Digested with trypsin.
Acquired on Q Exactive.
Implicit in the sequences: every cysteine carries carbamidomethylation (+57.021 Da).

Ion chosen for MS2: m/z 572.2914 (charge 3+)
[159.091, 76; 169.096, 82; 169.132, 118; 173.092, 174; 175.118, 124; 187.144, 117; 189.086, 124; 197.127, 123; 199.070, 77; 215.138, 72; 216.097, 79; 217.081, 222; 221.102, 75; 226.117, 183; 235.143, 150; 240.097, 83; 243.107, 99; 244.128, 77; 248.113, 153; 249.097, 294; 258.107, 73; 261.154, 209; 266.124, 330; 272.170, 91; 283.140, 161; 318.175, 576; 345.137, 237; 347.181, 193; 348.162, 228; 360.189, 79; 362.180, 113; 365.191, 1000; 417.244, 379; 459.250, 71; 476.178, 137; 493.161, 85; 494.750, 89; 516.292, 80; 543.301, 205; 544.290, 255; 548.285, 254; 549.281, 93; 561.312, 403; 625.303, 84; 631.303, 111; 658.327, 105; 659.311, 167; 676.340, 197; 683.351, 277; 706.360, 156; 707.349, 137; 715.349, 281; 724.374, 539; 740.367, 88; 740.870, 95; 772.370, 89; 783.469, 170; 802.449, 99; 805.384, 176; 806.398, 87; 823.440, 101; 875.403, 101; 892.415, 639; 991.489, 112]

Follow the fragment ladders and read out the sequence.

The precursor m/z of 572.2914 at charge 3+ translates to a neutral mass of 1713.852 Da.

y series from the C-terminal end, starting value H2O + H+ (19.018):
y2 261.154: +242.136 = possibly E + L/I, or K + N (order not shown)
y3 318.175: +57.021 = G
y4 417.244: +99.069 = V
y5 548.285: +131.041 = M
y6 676.340: +128.055 = Q
y7 805.384: +129.044 = E
y8 892.415: +87.031 = S
y9 991.489: +99.074 = V
Step from the last y ion to MH+: 723.37 = a gap, not read here

b-ion series, N-terminus onward, starting at 1.007 (a proton):
b2 266.124: +265.117 = possibly H + Q (order not shown)
b3 365.191: +99.067 = V
b5 561.312: +196.121 = possibly P + V (order not shown)
b6 724.374: +163.062 = Y
b7 823.440: +99.066 = V

Together the steps give <265.117>V<196.121>YVSEQMVG<242.136>, with each open stretch written as its mass.

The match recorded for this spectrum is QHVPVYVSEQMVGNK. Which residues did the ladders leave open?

265.117: QH, 265.117 by calculation
196.121: PV, 196.121 by calculation
242.136: NK, 242.138 by calculation
Calculated mass 1713.851 Da; observed 1713.852 Da.

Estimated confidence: 0.99
Matched peaks:
261.154,y2
318.175,y3
417.244,y4
548.285,y5
676.340,y6
805.384,y7
892.415,y8
991.489,y9
266.124,b2
365.191,b3
561.312,b5
724.374,b6
823.440,b7
244.128,y2-NH3
659.311,y6-NH3
248.113,b2-H2O
249.097,b2-NH3
347.181,b3-H2O
348.162,b3-NH3
543.301,b5-H2O
544.290,b5-NH3
706.360,b6-H2O
707.349,b6-NH3
169.132,int(VP-CO)
189.086,int(SE-CO)
197.127,int(VP)
199.070,int(SE-H2O)
217.081,int(SE)
240.097,int(EQ-H2O)
258.107,int(EQ)
345.137,int(SEQ)
360.189,int(PVY)
476.178,int(SEQM)